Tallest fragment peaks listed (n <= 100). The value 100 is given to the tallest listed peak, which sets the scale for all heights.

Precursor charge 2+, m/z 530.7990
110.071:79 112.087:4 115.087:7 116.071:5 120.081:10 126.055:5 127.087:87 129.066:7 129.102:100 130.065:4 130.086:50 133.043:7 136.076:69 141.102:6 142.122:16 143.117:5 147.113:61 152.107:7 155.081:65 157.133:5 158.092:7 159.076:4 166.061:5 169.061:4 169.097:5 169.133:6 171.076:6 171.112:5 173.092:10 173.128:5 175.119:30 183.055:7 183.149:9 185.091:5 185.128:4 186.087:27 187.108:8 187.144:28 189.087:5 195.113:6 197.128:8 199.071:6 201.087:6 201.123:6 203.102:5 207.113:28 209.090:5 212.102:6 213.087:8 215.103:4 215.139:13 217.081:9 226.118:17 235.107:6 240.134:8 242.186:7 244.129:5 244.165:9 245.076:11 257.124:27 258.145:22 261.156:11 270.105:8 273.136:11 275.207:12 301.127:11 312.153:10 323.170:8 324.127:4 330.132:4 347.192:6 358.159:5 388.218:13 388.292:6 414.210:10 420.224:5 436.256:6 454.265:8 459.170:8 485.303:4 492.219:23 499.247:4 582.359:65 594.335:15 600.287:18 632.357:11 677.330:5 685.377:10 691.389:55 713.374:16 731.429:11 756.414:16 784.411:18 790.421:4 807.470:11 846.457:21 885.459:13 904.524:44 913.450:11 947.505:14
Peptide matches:
  LTDVDELKK (almost certain, 99%)
Mods: none
Molecular formula: C46H81N11O17
Monoisotopic mass: 1059.5812 Da
Share of listed intensity explained: 22%
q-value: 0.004
Neutral mass: 1059.583 Da
Peaks accounted for: 129.102 = y1-H2O, 130.086 = y1-NH3, 147.113 = y1, 187.144 = a2, 197.128 = b2-H2O, 215.139 = b2, 275.207 = y2, 312.153 = b3-H2O, 388.292 = y3, 632.357 = y5, 731.429 = y6, 846.457 = y7, 947.505 = y8

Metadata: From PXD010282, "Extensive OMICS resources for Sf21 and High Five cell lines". The study covers Spodoptera frugiperda and Trichoplusia ni. Sample details: strain: Sf21; material: cells; extract: tryptic peptides, high pH reversed-phase prefractionated; method: MaxQuant Andromeda peak list, HCD FTMS. Proteins were cut into peptides with trypsin. Peaks come from MaxQuant's processed lists, in which most multiply charged fragments are given as 1+.